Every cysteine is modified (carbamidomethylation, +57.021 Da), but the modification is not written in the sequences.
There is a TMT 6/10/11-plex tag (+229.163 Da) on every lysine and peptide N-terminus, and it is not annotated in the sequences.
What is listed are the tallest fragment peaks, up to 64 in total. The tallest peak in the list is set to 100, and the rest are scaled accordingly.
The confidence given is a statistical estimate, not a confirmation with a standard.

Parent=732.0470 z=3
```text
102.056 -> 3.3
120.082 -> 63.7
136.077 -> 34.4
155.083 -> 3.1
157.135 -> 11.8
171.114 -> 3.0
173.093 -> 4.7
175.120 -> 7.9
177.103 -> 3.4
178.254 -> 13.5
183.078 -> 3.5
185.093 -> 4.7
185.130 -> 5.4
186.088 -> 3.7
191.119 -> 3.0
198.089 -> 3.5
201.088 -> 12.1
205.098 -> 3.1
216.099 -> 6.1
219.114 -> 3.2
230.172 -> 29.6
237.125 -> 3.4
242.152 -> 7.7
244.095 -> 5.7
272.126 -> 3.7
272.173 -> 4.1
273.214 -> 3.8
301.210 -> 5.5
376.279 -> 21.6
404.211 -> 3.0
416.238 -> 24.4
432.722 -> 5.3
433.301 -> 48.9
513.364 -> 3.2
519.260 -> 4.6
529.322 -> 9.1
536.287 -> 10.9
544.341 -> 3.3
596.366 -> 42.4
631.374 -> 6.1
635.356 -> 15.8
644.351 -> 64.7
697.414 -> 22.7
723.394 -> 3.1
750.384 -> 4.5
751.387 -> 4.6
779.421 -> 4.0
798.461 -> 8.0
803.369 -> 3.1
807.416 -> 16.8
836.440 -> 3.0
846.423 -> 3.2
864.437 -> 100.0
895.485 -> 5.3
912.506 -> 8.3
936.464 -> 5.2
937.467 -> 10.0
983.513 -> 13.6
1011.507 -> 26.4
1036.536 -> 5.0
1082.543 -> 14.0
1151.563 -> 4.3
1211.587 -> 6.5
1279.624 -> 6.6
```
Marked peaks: 864.437 (b6); 644.351 (b4); 120.082 (imm. F); 433.301 (y2); 596.366 (y3); 136.077 (imm. Y); 230.172 (whole tag); 1011.507 (b7); 416.238 (b2); 697.414 (y4); 376.279 (y1); 807.416 (b5); 1082.543 (b8); 983.513 (a7); 201.088 (int AE); 529.322 (b3); 912.506 (y6); 798.461 (y5); 1211.587 (b9); 216.099 (int NT); 301.210 (b1); 895.485 (y6-NH3); 173.093 (int AE-CO); 779.421 (a5); 273.214 (a1); 272.126 (int AEA); 186.088 (int AN); 198.089 (int NT-H2O); 183.078 (int AE-H2O); 177.103 (int GF-CO); 102.056 (imm. E); 219.114 (int FA); 846.423 (b6-H2O); 205.098 (int GF); 836.440 (a6); 191.119 (int FA-CO)
Putative IDs:
1) ADIDYGFAEANTTYGK [99%]
Modifications: only the fixed ones | Backbone bonds with an ion: 15 of 15 | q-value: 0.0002 | Protein: Small ribosomal subunit protein uS3 (rpsC, B8G1X2) | Organism: Desulfitobacterium hafniense | Order not shown by the fragments: none

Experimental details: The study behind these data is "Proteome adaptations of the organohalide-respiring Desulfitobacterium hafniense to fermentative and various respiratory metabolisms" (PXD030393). Organism(s): Desulfitobacterium hafniense DCB-2. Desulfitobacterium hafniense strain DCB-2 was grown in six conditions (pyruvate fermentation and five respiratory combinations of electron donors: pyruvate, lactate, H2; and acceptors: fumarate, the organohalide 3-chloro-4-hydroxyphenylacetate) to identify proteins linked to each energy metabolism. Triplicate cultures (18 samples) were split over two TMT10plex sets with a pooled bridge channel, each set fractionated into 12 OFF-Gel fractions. The peptides come from proteins digested with trypsin. Instrument: Orbitrap Fusion Lumos, HCD.